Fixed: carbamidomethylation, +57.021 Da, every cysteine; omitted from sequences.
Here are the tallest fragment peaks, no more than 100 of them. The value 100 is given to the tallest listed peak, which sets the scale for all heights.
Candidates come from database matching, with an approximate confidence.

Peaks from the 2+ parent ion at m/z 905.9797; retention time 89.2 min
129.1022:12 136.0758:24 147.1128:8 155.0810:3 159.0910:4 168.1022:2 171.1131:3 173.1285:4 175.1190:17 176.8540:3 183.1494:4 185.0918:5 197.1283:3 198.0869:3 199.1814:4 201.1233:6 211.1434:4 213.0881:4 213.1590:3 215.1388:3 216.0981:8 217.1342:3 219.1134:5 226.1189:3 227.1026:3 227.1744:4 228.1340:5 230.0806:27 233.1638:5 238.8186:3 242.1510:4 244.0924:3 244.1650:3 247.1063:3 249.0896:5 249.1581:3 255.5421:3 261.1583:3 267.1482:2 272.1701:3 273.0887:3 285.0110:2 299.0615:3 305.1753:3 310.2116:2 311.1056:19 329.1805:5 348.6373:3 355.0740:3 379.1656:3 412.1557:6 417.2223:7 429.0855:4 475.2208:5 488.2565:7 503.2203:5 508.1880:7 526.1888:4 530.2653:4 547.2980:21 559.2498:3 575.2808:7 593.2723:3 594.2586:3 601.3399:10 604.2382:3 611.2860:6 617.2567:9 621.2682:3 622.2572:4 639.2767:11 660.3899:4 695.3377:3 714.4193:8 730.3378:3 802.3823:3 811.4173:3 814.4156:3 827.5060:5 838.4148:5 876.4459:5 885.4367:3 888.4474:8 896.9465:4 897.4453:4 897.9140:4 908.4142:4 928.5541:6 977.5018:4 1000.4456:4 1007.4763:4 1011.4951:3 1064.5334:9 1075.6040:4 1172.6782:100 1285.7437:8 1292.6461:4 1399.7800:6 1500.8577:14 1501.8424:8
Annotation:
1172.6782  y10
136.0758  Imm-Y
311.1056  b2
175.1190  y1
1500.8577  y13
639.2767  b5
601.3399  y5
1285.7437  y11
714.4193  y6
216.0981  TN internal
575.2808  b5-64
488.2565  y4
417.2223  y3
508.1880  b4-18
928.5541  y8
611.2860  a5
412.1557  b3
1399.7800  y12
329.1805  TNL internal
827.5060  y7
228.1340  NL internal
249.0896  M[+15.9949]T internal
199.1814  LI-28 internal
622.2572  b5-17
227.1744  LI internal
183.1494  LP-28 internal
526.1888  b4
211.1434  LP internal
247.1063  b2-64
215.1388  TL internal
197.1283  TL-18 internal
621.2682  b5-18
198.0869  TN-18 internal
Assignment: YM[+15.9949]TNLPFTLILANQR
ID confidence: 99%
Next best: nothing close
PTMs: oxidation on M2; Formula: C82H131N21O23S; Calculated monoisotopic mass: 1809.9447 Da; Precursor error: +0.1 ppm; Backbone bonds with an ion: 11 of 14; Protein match: Rho GTPase-activating protein 5 (Arhgap5, P97393)

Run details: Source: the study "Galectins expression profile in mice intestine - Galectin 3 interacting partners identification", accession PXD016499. In terms of species, the sample is from Mus musculus. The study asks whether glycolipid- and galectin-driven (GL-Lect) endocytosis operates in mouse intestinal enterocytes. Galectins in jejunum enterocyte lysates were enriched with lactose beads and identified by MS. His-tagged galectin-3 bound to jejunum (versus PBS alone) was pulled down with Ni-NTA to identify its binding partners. Experimental condition: strain: C57BL/6; material: jejunum enterocytes. Proteins were digested with trypsin. Fragment ions were generated by HCD.